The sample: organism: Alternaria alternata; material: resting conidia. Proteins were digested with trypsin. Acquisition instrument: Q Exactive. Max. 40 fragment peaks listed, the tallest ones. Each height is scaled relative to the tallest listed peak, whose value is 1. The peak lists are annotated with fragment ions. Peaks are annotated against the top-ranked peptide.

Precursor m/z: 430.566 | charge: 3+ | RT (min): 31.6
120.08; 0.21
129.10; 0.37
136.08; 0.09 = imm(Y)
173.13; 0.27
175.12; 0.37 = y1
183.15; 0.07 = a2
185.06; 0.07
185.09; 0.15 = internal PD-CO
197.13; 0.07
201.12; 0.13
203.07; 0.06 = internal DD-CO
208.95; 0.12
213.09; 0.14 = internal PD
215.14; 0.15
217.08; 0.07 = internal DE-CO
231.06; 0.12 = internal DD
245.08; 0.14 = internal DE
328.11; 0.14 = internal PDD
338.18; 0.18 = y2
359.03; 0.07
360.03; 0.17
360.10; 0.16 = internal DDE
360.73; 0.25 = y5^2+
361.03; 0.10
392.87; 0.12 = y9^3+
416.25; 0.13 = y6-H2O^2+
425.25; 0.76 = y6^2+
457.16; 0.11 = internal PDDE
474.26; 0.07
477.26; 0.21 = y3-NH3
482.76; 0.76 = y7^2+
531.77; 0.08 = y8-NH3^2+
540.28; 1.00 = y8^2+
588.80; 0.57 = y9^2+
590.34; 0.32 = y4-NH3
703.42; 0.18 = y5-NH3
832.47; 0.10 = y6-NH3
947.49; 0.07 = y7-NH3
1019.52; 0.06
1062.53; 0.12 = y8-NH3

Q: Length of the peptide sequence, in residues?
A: Length: 10 residues.

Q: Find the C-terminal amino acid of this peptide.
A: Arginine, written R.

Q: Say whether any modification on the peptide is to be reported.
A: None.

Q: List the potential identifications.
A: {"LPDDELLRYR": "secure, 99%"}